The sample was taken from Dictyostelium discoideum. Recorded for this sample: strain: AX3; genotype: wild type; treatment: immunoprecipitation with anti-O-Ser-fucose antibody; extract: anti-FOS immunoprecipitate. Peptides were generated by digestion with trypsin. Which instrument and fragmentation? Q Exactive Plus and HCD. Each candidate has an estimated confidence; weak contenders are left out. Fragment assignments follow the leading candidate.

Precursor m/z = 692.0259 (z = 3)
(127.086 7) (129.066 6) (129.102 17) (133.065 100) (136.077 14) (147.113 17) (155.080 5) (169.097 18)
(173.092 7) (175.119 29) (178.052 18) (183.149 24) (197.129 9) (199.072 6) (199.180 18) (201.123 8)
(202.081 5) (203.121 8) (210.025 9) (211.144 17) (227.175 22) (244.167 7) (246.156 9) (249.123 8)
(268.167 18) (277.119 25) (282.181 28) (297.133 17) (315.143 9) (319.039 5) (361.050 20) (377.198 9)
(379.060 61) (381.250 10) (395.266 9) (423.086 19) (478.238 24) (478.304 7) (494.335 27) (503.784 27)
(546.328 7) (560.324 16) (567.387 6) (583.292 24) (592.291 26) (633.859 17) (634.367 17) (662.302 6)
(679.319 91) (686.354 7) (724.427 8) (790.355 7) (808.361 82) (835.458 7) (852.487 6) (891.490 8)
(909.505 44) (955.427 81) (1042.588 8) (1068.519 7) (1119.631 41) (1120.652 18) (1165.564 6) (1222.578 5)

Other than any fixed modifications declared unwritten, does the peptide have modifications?
No, none.

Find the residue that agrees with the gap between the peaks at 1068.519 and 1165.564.
Observed difference: 97.045. Matching residue: proline (P). Residue mass: 97.053.

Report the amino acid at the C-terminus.
Arginine (R)

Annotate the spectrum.
175.12,y1
246.16,y2
377.20,y3
478.24,y4
592.29,y5
679.32,y6
808.36,y7
955.43,y8
1068.52,y9
1165.56,y10
583.29,y10^2+
1222.58,y11
197.13,b2
268.17,b3
381.25,b4
494.34,b5
724.43,b7
852.49,b8
909.51,b9
1119.63,b11
662.30,y6-17
790.36,y7-18
835.46,b8-17
891.49,b9-18
686.35,precursor-17^3+
127.09,int. GP-28
155.08,int. GP
169.10,int. PA
183.15,int. PL-28
199.18,int. LL-28
202.08,int. SN
211.14,int. PL
227.18,int. LL
249.12,int. FE-28
277.12,int. FE
282.18,int. PAL
395.27,int. PALL

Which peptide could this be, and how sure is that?
VPALLTEQGPLFESNTMAR - 0.99

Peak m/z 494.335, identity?
The peak at m/z 494.335 is assigned to b5, which represents the first 5 residues (VPALL), charge 1+.